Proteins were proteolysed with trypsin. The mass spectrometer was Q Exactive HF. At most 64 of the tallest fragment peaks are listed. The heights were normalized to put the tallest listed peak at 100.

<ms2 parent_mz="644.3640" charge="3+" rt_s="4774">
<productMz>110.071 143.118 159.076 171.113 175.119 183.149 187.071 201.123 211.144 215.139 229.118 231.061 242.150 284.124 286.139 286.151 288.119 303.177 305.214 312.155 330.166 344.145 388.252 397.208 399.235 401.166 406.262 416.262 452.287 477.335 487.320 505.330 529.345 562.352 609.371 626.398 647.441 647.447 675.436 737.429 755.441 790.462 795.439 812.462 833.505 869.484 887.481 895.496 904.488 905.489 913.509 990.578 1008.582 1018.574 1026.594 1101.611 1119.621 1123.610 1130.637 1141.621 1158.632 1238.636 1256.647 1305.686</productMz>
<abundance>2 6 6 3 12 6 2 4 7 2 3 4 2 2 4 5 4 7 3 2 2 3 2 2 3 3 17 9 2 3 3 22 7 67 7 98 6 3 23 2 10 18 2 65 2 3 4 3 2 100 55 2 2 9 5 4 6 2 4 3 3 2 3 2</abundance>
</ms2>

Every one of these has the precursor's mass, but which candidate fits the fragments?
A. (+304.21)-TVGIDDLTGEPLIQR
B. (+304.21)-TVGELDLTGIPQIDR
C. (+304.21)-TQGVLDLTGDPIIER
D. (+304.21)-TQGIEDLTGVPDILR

The answer is (+304.21)-TVGIDDLTGEPLIQR, option A. The number of matched b and y ions is 20 for A, 4 for B, 2 for C and 2 for D.

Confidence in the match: near certain
Explained peaks: 175.12: y1 | 303.18: y2 | 416.26: y3 | 529.35: y4 | 626.40: y5 | 755.44: y6 | 812.46: y7 | 913.51: y8 | 1026.59: y9 | 1141.62: y10 | 1256.65: y11 | 406.26: b1 | 505.33: b2 | 562.35: b3 | 675.44: b4 | 790.46: b5 | 905.49: b6 | 1018.57: b7 | 1119.62: b8 | 1305.69: b10 | 286.15: y2-NH3 | 399.24: y3-NH3 | 609.37: y5-NH3 | 737.43: y6-H2O | 795.44: y7-NH3 | 895.50: y8-H2O | 1008.58: y9-H2O | 1123.61: y10-H2O | 1238.64: y11-H2O | 487.32: b2-H2O | 887.48: b6-H2O | 1101.61: b8-H2O | 1158.63: b9-H2O | 477.34: a2 | 647.44: a4 | 990.58: a7 | 143.12: internal GI-CO | 159.08: internal TG | 171.11: internal GI | 183.15: internal PL-CO | 187.07: internal GE | 201.12: internal ID-CO | 211.14: internal PL | 215.14: internal LT | 229.12: internal ID | 231.06: internal DD | 242.15: internal IQ | 284.12: internal GEP | 286.14: internal GID | 288.12: internal TGE | 312.16: internal DLT-H2O | 330.17: internal DLT | 344.15: internal IDD | 397.21: internal GEPL | 401.17: internal GIDD | 452.29: internal PLIQ | 305.21: intact tag